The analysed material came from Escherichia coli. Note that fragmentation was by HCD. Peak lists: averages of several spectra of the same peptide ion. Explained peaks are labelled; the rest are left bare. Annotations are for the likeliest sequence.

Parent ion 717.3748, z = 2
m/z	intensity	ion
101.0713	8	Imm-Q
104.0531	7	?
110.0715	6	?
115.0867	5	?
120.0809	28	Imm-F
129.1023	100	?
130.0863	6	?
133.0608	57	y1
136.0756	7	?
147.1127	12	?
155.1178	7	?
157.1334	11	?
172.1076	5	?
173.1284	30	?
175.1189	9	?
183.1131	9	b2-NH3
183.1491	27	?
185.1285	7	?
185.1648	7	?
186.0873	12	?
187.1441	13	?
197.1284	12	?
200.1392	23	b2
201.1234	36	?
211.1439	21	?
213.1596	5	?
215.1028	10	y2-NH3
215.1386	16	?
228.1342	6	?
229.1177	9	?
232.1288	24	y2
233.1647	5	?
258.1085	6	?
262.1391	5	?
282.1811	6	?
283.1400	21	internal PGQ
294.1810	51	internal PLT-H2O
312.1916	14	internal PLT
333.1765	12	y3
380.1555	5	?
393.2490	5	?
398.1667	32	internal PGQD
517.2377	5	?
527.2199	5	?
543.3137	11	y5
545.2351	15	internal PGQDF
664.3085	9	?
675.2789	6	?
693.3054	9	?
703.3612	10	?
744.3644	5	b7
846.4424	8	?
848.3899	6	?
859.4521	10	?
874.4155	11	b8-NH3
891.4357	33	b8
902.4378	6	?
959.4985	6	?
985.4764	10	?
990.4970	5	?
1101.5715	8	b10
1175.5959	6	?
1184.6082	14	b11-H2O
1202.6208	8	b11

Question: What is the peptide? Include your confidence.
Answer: AKPGQDFFPLTVN
Match confidence: 0.99

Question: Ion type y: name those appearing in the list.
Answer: y1, y2, y3 and y5.